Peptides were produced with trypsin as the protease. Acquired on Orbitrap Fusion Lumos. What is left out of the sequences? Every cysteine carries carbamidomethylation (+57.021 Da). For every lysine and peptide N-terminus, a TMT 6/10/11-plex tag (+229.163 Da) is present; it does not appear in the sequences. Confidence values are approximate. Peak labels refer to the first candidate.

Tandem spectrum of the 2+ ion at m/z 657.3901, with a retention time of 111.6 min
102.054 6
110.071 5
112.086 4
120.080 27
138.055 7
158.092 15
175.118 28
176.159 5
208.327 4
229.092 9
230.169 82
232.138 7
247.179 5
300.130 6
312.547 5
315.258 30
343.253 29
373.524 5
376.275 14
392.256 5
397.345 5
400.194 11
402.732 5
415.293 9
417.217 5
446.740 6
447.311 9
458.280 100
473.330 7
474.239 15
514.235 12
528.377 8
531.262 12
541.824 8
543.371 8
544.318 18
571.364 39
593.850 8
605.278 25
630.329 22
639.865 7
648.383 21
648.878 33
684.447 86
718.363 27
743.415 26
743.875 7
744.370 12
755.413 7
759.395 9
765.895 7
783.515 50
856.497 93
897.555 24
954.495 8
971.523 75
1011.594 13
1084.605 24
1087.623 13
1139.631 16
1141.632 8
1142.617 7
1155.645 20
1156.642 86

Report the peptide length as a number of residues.
10 residues in total.

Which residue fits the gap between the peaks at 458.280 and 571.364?
For a gap of 113.084, the match is leucine or isoleucine (L/I), with residue mass 113.084.

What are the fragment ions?
| m/z | ion |
|---|---|
| 458.280 | b2 |
| 856.497 | y8 |
| 684.447 | b4 |
| 230.169 | tag ion |
| 971.523 | y9 |
| 783.515 | b5 |
| 571.364 | b3 |
| 648.878 | parent-NH3++ |
| 315.258 | a1 |
| 343.253 | b1 |
| 175.118 | y1 |
| 743.415 | y7 |
| 897.555 | b6 |
| 630.329 | y6 |
| 648.383 | parent-H2O++ |
| 158.092 | y1-NH3 |
| 1011.594 | b7 |
| 531.262 | y5 |
| 514.235 | y5-NH3 |
| 400.194 | y4-NH3 |
| 229.092 | NN internal |
| 954.495 | y9-NH3 |
| 543.371 | a3 |
| 232.138 | y2 |
| 300.130 | NNA internal |
| 417.217 | y4 |
| 112.086 | imm. R-NH3 |

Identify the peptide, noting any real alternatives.
IDILVNNAGR
Posterior probability: 0.99
Close rivals: n/a

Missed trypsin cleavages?
None were missed.

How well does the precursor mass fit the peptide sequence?
The mass error is -0.7 ppm, as the calculated m/z is 657.3906.